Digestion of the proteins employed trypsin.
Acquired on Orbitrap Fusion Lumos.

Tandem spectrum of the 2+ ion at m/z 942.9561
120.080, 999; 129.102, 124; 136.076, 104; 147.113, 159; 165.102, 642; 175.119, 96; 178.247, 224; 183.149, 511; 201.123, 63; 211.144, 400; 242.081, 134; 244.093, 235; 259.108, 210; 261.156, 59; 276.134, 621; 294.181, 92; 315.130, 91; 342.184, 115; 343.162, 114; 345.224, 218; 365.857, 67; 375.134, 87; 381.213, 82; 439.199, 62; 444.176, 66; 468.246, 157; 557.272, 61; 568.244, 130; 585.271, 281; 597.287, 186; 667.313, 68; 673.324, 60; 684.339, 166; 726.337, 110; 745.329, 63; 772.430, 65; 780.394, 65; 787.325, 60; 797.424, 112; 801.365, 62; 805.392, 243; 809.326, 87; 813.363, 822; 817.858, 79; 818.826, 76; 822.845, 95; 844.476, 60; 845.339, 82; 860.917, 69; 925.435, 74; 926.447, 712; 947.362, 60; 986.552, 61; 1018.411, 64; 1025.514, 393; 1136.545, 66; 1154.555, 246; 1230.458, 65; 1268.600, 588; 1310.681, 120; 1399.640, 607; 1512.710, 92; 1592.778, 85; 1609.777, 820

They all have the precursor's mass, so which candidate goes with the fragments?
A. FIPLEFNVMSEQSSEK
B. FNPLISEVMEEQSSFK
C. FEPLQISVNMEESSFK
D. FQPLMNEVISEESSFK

Best fit: D
Series b and y, matched ions: 3 for A, 4 for B, 6 for C and 15 for D.

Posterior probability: 99%
Labelled peaks:
| m/z | ion |
|---|---|
| 120.08 | F immonium |
| 129.10 | y(1)-H2O |
| 147.11 | y(1) |
| 183.15 | int. PL-CO |
| 201.12 | int. IS |
| 211.14 | int. PL |
| 244.09 | int. NE |
| 259.11 | b(2)-NH3 |
| 276.13 | b(2) |
| 294.18 | y(2) |
| 342.18 | int. PLM |
| 343.16 | int. NEV |
| 375.13 | int. MNE |
| 381.21 | y(3) |
| 468.25 | y(4) |
| 585.27 | int. PLMNE |
| 597.29 | y(5) |
| 684.34 | int. PLMNEV |
| 726.34 | y(6) |
| 805.39 | y(14)++ |
| 813.36 | y(7) |
| 926.45 | y(8) |
| 1025.51 | y(9) |
| 1136.55 | y(10)-H2O |
| 1154.56 | y(10) |
| 1268.60 | y(11) |
| 1399.64 | y(12) |
| 1609.78 | y(14) |